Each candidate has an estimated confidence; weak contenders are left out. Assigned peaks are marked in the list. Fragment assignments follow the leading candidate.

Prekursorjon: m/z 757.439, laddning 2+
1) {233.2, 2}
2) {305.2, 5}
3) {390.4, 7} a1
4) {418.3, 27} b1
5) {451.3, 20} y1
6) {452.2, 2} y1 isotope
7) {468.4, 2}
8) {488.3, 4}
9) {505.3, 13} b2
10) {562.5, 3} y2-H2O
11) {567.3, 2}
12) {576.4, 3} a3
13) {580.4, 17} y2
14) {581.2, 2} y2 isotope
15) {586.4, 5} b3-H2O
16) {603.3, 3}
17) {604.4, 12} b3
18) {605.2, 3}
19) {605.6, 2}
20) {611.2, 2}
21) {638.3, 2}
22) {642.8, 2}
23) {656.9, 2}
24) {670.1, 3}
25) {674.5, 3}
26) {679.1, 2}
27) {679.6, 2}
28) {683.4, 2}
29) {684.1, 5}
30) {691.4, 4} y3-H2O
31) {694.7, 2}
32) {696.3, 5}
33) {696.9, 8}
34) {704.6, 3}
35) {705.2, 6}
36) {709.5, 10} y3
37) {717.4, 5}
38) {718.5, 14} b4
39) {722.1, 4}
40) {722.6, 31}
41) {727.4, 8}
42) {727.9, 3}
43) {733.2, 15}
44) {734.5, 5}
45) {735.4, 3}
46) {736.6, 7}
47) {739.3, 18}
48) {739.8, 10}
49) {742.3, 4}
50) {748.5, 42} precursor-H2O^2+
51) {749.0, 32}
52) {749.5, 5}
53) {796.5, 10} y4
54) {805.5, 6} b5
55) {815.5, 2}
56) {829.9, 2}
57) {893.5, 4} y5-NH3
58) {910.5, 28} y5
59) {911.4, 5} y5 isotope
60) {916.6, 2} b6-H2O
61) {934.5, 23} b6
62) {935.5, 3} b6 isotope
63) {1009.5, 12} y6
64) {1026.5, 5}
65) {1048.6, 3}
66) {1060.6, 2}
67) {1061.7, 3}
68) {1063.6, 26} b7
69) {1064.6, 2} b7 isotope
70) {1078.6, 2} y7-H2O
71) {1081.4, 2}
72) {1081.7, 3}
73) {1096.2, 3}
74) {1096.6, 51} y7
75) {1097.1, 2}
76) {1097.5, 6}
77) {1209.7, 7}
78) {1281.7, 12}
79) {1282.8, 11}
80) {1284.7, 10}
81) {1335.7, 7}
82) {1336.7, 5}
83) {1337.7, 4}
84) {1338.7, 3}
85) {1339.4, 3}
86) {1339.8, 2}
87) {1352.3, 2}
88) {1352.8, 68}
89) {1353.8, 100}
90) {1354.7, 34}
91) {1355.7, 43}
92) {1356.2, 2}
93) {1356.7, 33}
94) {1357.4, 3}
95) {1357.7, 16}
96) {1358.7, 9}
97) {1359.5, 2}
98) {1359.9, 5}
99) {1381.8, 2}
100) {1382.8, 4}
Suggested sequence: (+304.21)-LSVNSEEK(+304.21)
How sure: very strong
Other possibilities: none close
Modified residues: a TMTpro tag on the N-terminus and a TMTpro tag on K8
Intensity explained: 36%
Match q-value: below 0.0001
Protein match: Putative secreted protein (KY5_2415, A0A291Q7G2)
Position in protein: 198-205
Organism: Streptomyces formicae

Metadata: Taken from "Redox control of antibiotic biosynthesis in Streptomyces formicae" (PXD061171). The sample derives from Streptomyces formicae. Recorded for this sample: material: whole-cell biomass; medium: SFM agar; time: 5 days growth. Proteolysis was carried out with trypsin. Which instrument and fragmentation? Orbitrap Eclipse and CID. Fragment tolerance: 0.5 m/z.